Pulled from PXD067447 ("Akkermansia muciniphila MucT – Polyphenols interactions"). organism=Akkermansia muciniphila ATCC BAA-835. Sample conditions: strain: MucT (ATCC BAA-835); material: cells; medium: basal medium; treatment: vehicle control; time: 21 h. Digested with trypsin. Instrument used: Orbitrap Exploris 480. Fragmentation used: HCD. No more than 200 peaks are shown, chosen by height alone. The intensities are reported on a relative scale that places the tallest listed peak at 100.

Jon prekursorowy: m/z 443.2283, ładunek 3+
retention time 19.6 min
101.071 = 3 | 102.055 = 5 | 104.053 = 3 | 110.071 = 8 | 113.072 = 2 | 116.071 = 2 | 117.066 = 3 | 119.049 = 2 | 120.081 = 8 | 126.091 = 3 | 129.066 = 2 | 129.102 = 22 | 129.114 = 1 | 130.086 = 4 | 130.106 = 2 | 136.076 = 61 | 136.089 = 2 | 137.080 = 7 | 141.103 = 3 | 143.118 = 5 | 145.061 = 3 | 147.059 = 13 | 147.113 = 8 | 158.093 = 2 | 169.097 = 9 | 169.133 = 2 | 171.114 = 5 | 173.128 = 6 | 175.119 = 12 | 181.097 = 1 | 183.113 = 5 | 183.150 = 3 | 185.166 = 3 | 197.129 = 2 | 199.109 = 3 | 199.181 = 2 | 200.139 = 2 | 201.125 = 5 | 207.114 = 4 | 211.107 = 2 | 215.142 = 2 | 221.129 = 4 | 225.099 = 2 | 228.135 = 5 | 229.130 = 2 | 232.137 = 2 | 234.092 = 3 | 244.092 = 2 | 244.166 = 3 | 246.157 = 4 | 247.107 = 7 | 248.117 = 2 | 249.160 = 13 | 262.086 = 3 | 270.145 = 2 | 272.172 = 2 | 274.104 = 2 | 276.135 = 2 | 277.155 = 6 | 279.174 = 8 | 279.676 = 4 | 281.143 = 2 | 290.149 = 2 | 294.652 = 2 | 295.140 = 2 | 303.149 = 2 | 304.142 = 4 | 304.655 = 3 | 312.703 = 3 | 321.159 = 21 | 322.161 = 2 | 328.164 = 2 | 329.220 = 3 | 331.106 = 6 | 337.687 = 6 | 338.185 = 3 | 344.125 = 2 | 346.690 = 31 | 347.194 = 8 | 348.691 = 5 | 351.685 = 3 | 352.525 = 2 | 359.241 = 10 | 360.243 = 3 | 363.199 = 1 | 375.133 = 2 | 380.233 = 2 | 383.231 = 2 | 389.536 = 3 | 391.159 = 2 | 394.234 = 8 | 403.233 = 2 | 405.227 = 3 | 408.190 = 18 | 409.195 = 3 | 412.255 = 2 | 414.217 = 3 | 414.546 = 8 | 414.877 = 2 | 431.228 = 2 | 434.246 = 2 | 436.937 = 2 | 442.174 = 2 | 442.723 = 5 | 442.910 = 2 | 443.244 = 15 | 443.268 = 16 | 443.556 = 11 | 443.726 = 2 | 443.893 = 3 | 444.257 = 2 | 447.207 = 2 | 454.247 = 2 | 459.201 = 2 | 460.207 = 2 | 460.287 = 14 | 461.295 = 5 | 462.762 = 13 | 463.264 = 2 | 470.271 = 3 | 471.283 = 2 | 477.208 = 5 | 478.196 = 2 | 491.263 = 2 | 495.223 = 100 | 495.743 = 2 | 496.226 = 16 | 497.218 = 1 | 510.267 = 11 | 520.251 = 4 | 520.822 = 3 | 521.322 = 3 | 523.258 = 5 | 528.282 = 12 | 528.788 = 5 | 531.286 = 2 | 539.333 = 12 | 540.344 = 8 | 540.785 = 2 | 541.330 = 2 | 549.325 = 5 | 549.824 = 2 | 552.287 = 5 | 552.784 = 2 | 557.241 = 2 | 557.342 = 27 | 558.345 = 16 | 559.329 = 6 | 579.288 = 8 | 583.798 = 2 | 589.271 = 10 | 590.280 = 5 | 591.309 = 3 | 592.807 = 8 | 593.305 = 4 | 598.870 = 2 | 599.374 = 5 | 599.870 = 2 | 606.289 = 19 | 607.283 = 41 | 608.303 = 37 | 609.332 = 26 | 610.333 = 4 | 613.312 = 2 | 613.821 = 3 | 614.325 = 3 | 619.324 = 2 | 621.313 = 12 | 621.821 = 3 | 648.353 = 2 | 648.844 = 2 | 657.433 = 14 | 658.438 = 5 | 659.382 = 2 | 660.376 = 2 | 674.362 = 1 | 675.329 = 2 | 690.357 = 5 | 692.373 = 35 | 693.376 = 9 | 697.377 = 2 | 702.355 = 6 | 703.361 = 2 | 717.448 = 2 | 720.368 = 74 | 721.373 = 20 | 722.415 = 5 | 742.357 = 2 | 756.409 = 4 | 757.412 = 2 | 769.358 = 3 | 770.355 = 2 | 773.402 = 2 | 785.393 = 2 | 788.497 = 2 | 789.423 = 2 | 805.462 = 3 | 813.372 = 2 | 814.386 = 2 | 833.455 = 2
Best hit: TFRDSLISSC(pam)K
P(correct): 90%
Formula: C56H94N16O19S
Monoisotopic mass: 1326.6602 Da
Mass error: +2.2 ppm
Share of listed intensity explained: 38%
From protein: Uncharacterized protein (Amuc_1100, B2UR41)
Taxon: Akkermansia muciniphila
Neutral mass: 1326.663 Da
Fragment matches:
y4 495.223
b6 720.368
b5 607.283
y5 608.303
a6 692.373
y1-H2O 129.102
y2 321.159
b6 iso1 721.373
y3 408.190
y4 iso1 496.226
b5-H2O 589.271
a6 iso1 693.376
a5 579.288
imm(F) 120.081
y1 147.113
b6-H2O 702.355
y4-H2O 477.208
y1-NH3 130.086
b5++ 304.142
a2 221.129
b4 520.251
b6-H2O++ 351.685
y5++ 304.655
y10++ 613.821
y3 iso1 409.195
y10++ iso1 614.325
b3 405.227
b5-H2O++ 295.140
b6-H2O iso1 703.361
y2 iso1 322.161
b7 833.455
y2-H2O 303.149
y4++ 248.117
y4-NH3 478.196
y1-H2O iso1 130.106
b9-NH3++ 495.743
imm(R) 129.114